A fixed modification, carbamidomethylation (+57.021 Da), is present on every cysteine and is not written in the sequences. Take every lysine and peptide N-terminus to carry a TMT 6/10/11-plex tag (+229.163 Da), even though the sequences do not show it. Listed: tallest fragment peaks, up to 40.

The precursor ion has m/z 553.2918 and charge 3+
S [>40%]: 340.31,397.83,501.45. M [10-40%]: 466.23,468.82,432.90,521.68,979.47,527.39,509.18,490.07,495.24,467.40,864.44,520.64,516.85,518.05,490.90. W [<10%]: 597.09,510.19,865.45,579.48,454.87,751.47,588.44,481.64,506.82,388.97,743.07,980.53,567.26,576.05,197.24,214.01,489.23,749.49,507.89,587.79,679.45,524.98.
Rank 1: SRFEDDGRPPPR (90%)
Calculated mass: 1656.8535 Da
Precursor mass error: +0.0 ppm
Explained intensity: 52%
Cleavages seen: 4 of 11
Protein's organism: Pelagomonas calceolata
Order not shown by the fragments: S1-E4, G7-R8, P9-R12
Peaks accounted for: {"340.31": "y6++", "397.83": "y7++", "432.90": "b5++", "466.23": "y4", "467.40": "y4 iso1", "490.07": "b6++", "587.79": "b8-H2O++", "597.09": "b8++", "679.45": "y6", "749.49": "b4", "864.44": "b5", "865.45": "b5 iso1", "979.47": "b6", "980.53": "b6 iso1"}

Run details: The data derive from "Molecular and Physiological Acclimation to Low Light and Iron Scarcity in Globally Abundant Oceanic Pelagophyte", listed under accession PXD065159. Sample origin: Pelagomonas calceolata. Conditions of this sample: strain: CCMP1756; material: cells; medium: Aquil synthetic seawater; mixed conditions: iron replete, deplete and resupply at high and low light, day and night, plus pooled reference; fraction: 9. Cleaved with trypsin. Spectra from LTQ Orbitrap Velos, fragmentation method CID. MS2 resolution: low (0.5 m/z tolerance).